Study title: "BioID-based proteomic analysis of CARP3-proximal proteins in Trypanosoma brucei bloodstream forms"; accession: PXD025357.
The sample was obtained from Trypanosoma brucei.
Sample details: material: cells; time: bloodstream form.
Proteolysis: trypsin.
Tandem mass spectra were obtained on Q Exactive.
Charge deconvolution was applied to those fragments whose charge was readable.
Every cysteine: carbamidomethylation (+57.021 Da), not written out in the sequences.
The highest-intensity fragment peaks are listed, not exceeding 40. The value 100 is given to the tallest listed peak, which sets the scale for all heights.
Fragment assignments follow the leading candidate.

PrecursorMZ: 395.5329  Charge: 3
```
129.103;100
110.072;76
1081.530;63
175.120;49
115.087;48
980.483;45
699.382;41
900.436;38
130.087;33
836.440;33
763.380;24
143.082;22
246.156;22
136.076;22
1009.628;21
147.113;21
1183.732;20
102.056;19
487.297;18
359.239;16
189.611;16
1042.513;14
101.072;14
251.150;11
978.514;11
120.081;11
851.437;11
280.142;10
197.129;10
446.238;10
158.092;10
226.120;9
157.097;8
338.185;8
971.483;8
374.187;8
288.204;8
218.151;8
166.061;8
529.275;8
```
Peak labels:
175.120,y1 +R
246.156,y2 +A
446.238,y4 +AE
763.380,y7 +GLM[+15.9949]
900.436,y8 +H
971.483,y9 +A
1042.513,y10 +A
143.082,b2 +AA
158.092,y1-NH3
529.275,y5-CH4SO
699.382,y7-CH4SO
836.440,y8-CH4SO
978.514,y10-CH4SO
115.087,a2
280.142,internal AAH
102.056,immonium E
110.072,immonium H
Potential peptides:
- AAAAHGLM[+15.9949]AEAR (secure, 99%)
Molecular formula: C48H81N17O16S
Calculated mass: 1183.5768 Da
Intensity explained: 47%
Backbone bonds with an ion: 7 of 11
Protein match: Signal recognition particle subunit SRP68 (Tb04.29M18.150, D6XFC1)
Protein's organism: Trypanosoma brucei
Observed mass: 1183.577 Da